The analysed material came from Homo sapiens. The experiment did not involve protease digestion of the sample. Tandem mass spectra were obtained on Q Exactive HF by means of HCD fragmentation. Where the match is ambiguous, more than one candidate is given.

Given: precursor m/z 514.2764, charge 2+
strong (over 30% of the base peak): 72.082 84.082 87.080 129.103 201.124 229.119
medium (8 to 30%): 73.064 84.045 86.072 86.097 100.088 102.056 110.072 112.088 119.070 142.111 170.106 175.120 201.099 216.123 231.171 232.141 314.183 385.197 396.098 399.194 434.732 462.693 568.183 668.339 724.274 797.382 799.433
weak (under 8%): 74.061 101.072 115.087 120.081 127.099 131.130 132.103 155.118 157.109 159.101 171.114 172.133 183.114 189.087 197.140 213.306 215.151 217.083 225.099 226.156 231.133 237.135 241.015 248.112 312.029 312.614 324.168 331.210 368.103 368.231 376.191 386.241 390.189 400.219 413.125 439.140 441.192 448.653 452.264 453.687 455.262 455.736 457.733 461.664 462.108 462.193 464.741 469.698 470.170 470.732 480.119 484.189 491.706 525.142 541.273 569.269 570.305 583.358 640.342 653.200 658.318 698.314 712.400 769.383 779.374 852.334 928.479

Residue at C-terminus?
Leucine or isoleucine (L/I).

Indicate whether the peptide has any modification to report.
No, none.

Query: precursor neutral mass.
Multiplying (m/z − 1.00728) by 2 gives a neutral mass of 1026.538 Da.

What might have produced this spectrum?
- VESEKSHVL (99%)

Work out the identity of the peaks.
V immonium = 72.082, E-H2O immonium = 84.045, K-NH3 immonium = 84.082, L/I immonium = 86.097, E immonium = 102.056, H immonium = 110.072, y1+ = 132.103, a2+ = 201.124, b2+ = 229.119, y2+ = 231.171, int(SHV) = 324.168, y3+ = 368.231, b7-H2O++ = 390.189, b7++ = 399.194, y7++ = 400.219, int(KSHV) = 452.264, y4+ = 455.262, y8-H2O++ = 455.736, y8++ = 464.741, y5+ = 583.358, y6+ = 712.400, a7+ = 769.383, b7-H2O+ = 779.374, b7+ = 797.382, y7+ = 799.433, y8+ = 928.479

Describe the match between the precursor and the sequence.
The expected m/z is 514.2746, making the error +3.6 ppm.